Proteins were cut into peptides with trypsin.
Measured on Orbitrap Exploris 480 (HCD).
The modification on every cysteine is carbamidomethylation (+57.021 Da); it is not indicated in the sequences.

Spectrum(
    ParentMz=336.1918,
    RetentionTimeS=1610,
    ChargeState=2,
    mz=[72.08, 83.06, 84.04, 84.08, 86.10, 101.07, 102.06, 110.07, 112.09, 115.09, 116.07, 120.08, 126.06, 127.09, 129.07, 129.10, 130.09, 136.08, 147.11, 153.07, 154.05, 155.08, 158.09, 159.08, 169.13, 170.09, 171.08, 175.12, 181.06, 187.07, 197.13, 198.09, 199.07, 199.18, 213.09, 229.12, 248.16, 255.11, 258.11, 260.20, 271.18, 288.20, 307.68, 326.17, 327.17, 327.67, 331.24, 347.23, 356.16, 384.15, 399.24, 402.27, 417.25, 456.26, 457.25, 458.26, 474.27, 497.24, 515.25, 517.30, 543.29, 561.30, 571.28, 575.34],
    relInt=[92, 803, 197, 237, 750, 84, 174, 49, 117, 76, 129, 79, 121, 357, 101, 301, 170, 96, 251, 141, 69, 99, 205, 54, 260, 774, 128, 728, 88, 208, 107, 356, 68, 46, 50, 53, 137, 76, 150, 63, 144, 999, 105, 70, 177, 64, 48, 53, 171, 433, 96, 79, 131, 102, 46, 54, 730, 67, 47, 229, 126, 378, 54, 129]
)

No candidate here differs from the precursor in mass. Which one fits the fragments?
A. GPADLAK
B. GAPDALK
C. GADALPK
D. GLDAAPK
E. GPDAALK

E, peptide GPDAALK.

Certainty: 0.99
Ions assigned: y1 = 147.11; y2 = 260.20; y3 = 331.24; y4 = 402.27; y5 = 517.30; y6^2 = 307.68; b2 = 155.08; y1-18 = 129.10; y1-17 = 130.09; a2 = 127.09; imm. K-17 = 84.08; imm. L/I = 86.10